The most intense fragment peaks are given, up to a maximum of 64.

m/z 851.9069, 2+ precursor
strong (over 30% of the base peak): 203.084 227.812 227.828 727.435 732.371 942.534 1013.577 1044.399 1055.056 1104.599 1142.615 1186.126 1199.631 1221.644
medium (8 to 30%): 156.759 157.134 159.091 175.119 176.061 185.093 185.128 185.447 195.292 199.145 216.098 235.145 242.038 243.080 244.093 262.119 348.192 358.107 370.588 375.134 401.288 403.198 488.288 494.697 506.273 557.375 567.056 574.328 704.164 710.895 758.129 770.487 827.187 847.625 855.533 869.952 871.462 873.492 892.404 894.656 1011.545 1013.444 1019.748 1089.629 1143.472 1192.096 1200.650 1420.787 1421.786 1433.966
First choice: EMDQGEAGDNVGVLLR
Chance of being right: 99%
Precursor mass error: +0.0 ppm
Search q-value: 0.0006
From protein: Elongation factor Tu (tuf, O69303)
Position in protein: 270-285
Species: Campylobacter jejuni
Precursor neutral mass: 1701.799 Da
Assignments: {"y1": 175.12, "b2-H2O": 243.08, "int AGD": 244.09, "b3-H2O": 358.11, "int MDQ": 375.13, "y3": 401.29, "y5": 557.38, "y7": 770.49, "y9": 942.53, "y10": 1013.58, "y11": 1142.62, "y12": 1199.63}

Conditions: Digestion was done with trypsin. The data come from Orbitrap Exploris 240.